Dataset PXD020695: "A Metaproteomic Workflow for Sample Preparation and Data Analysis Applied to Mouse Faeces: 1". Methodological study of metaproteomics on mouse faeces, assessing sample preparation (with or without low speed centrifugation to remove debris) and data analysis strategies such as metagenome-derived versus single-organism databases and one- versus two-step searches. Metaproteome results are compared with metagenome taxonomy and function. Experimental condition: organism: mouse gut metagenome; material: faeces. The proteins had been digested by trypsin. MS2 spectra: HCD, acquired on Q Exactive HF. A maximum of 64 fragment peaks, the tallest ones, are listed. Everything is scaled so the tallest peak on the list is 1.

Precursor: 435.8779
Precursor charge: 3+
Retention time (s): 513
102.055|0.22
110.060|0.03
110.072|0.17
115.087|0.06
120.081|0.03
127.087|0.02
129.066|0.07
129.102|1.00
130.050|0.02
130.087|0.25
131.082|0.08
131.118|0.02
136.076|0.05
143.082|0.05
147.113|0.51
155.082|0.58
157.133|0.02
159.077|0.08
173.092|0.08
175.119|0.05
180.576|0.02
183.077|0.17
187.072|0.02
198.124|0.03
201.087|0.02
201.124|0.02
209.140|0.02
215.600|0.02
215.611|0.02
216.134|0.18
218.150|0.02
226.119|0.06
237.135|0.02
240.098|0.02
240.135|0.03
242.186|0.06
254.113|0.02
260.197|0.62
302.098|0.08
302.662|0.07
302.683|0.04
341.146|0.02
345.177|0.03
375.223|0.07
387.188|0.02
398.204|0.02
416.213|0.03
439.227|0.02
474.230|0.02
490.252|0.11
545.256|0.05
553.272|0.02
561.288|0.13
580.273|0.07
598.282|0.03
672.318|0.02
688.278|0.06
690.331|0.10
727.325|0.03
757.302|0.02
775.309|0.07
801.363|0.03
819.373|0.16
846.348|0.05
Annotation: y1 +K (147.113); y2 +I (260.197); y3 +D (375.223); y4 +D (490.252); y5 +A (561.288); y6 +E (690.331); y7 +E (819.373); y10 2+ +ASK (553.272); b2 +EA (201.087); y1-H2O (129.102); y1-NH3 (130.087); y2-H2O (242.186); y6-H2O (672.318); y7-H2O (801.363); y11-NH3 2+ (580.273); b2-H2O (183.077); b3-H2O (254.113); b4-H2O (341.146); b6-H2O (598.282); b7-H2O (727.325); a1 (102.055); a2 (173.092); int(AA-CO) (115.087); int(AS-CO) (131.082); int(AA) (143.082); int(AS) (159.077); int(AD) (187.072); int(SK-H2O) (198.124); int(SK) (216.134); int(ADD) (302.098); int(SKE) (345.177); int(KEE) (387.188); int(ASKE) (416.213)
Peptide call: EAASKEEADDIK
Probability correct: 99%
Modifications: none; Molecular formula: C53H88N14O24; Monoisotopic mass: 1304.6096 Da; Mass error: +1.7 ppm; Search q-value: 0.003; Precursor neutral mass: 1304.612 Da